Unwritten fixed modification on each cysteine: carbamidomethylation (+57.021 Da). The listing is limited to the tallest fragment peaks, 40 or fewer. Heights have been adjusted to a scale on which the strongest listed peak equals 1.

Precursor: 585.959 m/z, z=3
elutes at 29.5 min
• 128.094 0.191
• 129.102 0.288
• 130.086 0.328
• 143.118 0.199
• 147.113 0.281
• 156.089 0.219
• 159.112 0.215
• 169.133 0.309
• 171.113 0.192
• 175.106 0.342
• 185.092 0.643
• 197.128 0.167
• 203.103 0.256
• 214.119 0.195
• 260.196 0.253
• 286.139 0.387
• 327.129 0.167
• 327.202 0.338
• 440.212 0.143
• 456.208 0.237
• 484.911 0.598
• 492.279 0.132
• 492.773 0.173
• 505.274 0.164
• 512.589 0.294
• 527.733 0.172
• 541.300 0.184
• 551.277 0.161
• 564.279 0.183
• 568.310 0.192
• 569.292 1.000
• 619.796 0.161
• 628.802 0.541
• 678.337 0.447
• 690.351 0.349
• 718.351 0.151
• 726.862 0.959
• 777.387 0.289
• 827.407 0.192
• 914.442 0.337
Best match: TTTPVENVSHGQGSSVR (0.99)
Modified residues: none
Matched intensity: 57%
Backbone bonds with an ion: 9 of 16
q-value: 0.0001
Protein: SWI/SNF complex subunit SWI3D (AXG93_3986s1110, A0A176VTG7)
Organism: Marchantia polymorpha
Observed mass: 1754.855 Da
Order not shown by the fragments: N7-V8, G11-Q12, G13-R17
Peak identities: internal PV-CO at 169.133; a2+ at 175.106; b2-H2O+ at 185.092; internal PV at 197.128; b2+ at 203.103; internal NV at 214.119; b3-H2O+ at 286.139; internal PVEN at 440.212; y14+++ at 484.911; y5+ at 505.274; y11++ at 564.279; y12-H2O++ at 619.796; y12++ at 628.802; y13++ at 678.337; y7+ at 690.351; y14-NH3++ at 718.351; y14++ at 726.862; y15++ at 777.387; y8+ at 827.407; y9+ at 914.442

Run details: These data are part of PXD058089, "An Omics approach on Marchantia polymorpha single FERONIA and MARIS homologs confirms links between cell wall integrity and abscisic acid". Sample organism: Marchantia polymorpha. Sample details: run type: fraction series; material: thallus with rhizoids; pooled conditions: Tak-1, Tak-2, Mpfer-1, Mpmri-1; extract: strong cation exchange fractionation; fraction: SCX fraction 7. Cleavage enzyme: trypsin. The mass spectrometer used was Q Exactive Plus, with HCD as the fragmentation method.